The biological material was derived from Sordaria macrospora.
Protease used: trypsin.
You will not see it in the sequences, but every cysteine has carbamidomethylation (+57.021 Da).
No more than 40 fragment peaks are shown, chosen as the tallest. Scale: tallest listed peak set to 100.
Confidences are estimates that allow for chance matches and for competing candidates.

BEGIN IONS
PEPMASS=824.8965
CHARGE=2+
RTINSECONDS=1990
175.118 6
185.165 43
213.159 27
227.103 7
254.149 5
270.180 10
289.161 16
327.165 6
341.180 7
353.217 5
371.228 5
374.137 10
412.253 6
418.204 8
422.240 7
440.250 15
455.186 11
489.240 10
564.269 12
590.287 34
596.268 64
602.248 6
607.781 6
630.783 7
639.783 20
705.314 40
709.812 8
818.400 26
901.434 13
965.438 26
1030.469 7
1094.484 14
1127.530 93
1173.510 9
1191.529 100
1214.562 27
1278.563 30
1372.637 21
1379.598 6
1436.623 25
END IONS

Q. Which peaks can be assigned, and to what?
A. 175.118: y1, 289.161: y2, 418.204: y3, 489.240: y4, 590.287: y5, 705.314: y6, 818.400: y7, 965.438: y8, 1094.484: y9, 1191.529: y10, 596.268: y10(2+), 1278.563: y11, 639.783: y11(2+), 1379.598: y12, 1436.623: y13, 213.159: b2, 270.180: b3, 371.228: b4, 901.434: y8-CH4SO, 1127.530: y10-CH4SO, 1173.510: y10-H2O, 564.269: y10-CH4SO(2+), 1214.562: y11-CH4SO, 607.781: y11-CH4SO(2+), 630.783: y11-H2O(2+), 1372.637: y13-CH4SO, 709.812: y13-H2O(2+), 353.217: b4-H2O, 440.250: b5-H2O, 185.165: a2, 227.103: int(PE), 374.137: int(PEM[Oxidation]), 602.248: int(PEM[Oxidation]ID)

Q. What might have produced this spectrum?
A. VLGTSPEM[Oxidation]IDTAENR
Certainty: almost certain

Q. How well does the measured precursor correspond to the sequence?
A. By calculation the m/z is 824.8960, which means an error of +0.6 ppm.

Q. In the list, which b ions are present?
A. b2, b3 and b4.